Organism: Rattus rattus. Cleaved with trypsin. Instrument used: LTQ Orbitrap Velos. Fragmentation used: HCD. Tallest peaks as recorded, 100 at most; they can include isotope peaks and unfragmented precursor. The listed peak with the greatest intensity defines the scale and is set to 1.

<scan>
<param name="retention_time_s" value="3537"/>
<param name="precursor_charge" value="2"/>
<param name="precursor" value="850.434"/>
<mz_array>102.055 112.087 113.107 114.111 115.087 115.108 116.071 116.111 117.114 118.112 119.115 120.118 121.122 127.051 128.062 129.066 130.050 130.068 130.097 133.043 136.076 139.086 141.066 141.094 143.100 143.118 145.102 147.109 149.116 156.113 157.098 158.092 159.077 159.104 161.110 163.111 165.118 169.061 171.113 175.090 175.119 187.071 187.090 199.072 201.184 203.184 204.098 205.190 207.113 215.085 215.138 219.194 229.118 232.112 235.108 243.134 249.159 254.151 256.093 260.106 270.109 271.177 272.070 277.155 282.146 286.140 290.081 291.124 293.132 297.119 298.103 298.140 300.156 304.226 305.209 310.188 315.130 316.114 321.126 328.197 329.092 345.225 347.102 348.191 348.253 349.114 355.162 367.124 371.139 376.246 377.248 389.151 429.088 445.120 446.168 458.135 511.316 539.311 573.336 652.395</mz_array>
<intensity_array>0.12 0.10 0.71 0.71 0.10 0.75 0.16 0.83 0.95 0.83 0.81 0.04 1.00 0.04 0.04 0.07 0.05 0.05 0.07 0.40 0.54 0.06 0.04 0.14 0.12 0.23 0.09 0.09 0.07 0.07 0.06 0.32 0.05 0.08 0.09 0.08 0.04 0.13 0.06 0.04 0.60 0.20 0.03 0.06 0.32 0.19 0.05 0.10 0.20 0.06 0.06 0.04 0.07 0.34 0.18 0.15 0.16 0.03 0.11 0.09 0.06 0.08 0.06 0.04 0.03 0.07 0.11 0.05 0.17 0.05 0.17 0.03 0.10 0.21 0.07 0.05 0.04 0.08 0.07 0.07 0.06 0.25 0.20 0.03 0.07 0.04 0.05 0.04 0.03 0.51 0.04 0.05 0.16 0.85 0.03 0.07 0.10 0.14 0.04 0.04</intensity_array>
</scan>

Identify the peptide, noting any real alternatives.
[iTRAQ8plex]-AYLEGEC[Carbamidomethyl]VEGLR
Reliability: 99%

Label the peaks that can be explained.
175.119 [y1]; 345.225 [y3]; 573.336 [y5]; 376.246 [b1]; 539.311 [b2]; 652.395 [b3]; 158.092 [y1-NH3]; 271.177 [y2-NH3]; 328.197 [y3-NH3]; 348.253 [a1]; 511.316 [a2]; 282.146 [internal LEG-H2O]; 286.140 [internal VEG]; 298.103 [internal EGE-H2O]; 300.156 [internal LEG]; 316.114 [internal EGE]; 329.092 [internal GEC[Carbamidomethyl]-H2O]; 347.102 [internal GEC[Carbamidomethyl]]; 371.139 [internal EC[Carbamidomethyl]V-H2O]; 389.151 [internal EC[Carbamidomethyl]V]; 446.168 [internal GEC[Carbamidomethyl]V]; 102.055 [immonium E]; 112.087 [immonium R-NH3]; 133.043 [immonium C(cam)]; 136.076 [immonium Y]; 305.209 [cleaved tag]; 113.107 [reporter]; 114.111 [reporter]; 115.108 [reporter]; 116.111 [reporter]; 117.114 [reporter]; 118.112 [reporter]; 119.115 [reporter]; 120.118 [reporter]; 121.122 [reporter]; 377.248 [b1 iso1]

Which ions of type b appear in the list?
b1, b2 and b3.

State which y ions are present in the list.
y1, y3 and y5.

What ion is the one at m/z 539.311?
The signal at m/z 539.311 is annotated b2: the first 2 residues (AY), charge 1+.